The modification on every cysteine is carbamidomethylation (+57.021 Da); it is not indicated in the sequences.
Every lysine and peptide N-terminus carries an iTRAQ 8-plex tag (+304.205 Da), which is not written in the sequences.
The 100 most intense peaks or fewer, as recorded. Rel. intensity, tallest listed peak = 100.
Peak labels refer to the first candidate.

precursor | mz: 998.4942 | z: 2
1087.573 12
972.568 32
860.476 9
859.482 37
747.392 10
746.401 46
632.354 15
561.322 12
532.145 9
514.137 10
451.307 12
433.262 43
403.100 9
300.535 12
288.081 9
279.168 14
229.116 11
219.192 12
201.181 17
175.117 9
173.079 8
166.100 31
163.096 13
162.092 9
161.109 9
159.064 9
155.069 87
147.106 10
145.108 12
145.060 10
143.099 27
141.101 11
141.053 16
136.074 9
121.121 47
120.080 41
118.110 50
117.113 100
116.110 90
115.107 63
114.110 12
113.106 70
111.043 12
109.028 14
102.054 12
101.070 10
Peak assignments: 101.07 Q immonium, 102.05 E immonium, 113.11 reporter, 114.11 reporter, 115.11 reporter, 116.11 reporter, 117.11 reporter, 118.11 reporter, 121.12 reporter, 279.17 y(2), 288.08 int GDD, 433.26 b(1), 561.32 b(2), 632.35 b(3), 746.40 b(4), 859.48 b(5), 972.57 b(6)
Plausible peptides:
1) QQANILDEGDDDVLF: 0.90
Formula: C79[13C]7H134N21[15N]O32
Precursor mass error: -0.1 ppm
Explained intensity: 59%
Cleavages seen: 7 of 14
From protein: V-type proton ATPase subunit D 1 (Vha36-1, Q9V7D2)
Location: 232-246
Organism: Drosophila melanogaster
Residues whose order the peaks leave open: D7-V13, L14-F15

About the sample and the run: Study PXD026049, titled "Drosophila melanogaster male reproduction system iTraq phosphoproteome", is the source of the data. The sample comes from Drosophila melanogaster. Experimental condition: material: male reproductive system (testis, accessory gland, ejaculatory duct, ejaculatory bulb); extract: TiO2 phosphopeptide enrichment; mixed conditions: Wolbachia wMel-infected and uninfected males, 3 replicates each. Peptides were produced with trypsin as the protease. Acquisition: HCD on Q Exactive HF.